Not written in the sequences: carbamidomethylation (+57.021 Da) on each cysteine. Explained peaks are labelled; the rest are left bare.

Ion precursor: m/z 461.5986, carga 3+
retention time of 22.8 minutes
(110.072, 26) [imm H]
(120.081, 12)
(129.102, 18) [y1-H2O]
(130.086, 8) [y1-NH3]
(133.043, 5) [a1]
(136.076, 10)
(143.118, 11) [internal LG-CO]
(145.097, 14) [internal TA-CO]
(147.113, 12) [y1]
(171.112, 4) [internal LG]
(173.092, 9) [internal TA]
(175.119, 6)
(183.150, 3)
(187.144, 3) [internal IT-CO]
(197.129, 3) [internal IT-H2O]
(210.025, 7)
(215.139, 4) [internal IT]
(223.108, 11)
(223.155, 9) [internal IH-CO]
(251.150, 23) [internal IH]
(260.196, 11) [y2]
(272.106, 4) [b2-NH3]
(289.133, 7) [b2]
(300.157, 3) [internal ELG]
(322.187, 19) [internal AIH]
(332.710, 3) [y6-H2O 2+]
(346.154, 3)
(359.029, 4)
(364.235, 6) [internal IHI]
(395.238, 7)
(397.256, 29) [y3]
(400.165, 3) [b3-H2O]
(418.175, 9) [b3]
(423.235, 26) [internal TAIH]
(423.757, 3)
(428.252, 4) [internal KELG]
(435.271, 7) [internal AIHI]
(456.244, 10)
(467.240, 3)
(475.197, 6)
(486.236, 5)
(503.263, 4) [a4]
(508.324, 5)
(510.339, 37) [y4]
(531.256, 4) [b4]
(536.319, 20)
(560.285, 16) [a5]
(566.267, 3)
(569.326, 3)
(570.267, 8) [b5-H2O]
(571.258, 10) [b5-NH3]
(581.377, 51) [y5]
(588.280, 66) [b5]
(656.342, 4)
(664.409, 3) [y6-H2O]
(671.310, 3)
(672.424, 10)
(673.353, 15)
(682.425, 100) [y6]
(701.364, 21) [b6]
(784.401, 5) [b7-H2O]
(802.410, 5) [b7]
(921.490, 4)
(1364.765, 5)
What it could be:
1. CKELGITAIHIK, 99%
Elemental formula: C61H107N17O17S; Calculated monoisotopic mass: 1381.7752 Da; Error: -0.9 ppm; Explained intensity: 79%; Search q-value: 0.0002; From protein: Small ribosomal subunit protein uS11 (ACA1_291360, L8HKY5); Protein positions: 26-37; Protein's organism: Acanthamoeba castellanii; Precursor neutral mass: 1381.774 Da; Order not fixed by the main ion series: C1-K2

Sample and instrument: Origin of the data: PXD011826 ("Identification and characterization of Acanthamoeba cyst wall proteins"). The sample was obtained from Acanthamoeba castellanii str. Neff. Digestion: trypsin.